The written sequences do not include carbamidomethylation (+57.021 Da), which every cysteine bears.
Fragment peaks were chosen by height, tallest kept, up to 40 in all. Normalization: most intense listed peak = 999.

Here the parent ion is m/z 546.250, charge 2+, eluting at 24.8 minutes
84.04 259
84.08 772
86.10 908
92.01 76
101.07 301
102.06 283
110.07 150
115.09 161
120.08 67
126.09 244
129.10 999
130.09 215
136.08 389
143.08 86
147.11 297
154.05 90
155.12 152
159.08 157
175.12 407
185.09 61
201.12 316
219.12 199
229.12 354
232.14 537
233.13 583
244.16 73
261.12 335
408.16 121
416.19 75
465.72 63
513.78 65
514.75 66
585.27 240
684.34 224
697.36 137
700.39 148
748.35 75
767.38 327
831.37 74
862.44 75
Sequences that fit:
- PYM(ox)VTHDGR, 99%
PTMs: oxidation on M3; Molecular formula: C46H70N14O15S; Calculated mass: 1090.4866 Da; Intensity explained: 33%; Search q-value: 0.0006; Protein match: 40S ribosomal protein S4 (PANT1444_LOCUS15742, A0A7S0F2Y9); Peptide ends: one end was not made by the enzyme; Stretches of unproven order: P1-Y2, T5-D7
Annotation: [(233.13, "a2"), (232.14, "y2"), (175.12, "y1"), (136.08, "Y immonium"), (261.12, "b2"), (767.38, "y7-CH4SO"), (585.27, "y5"), (684.34, "y6"), (110.07, "H immonium"), (408.16, "b3"), (416.19, "y7++")]

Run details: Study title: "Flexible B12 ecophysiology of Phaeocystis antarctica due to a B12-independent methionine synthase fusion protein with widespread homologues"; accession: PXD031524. The origin of the sample is Phaeocystis antarctica. The protein sample was treated with trypsin for digestion. Acquisition was done on Q Exactive.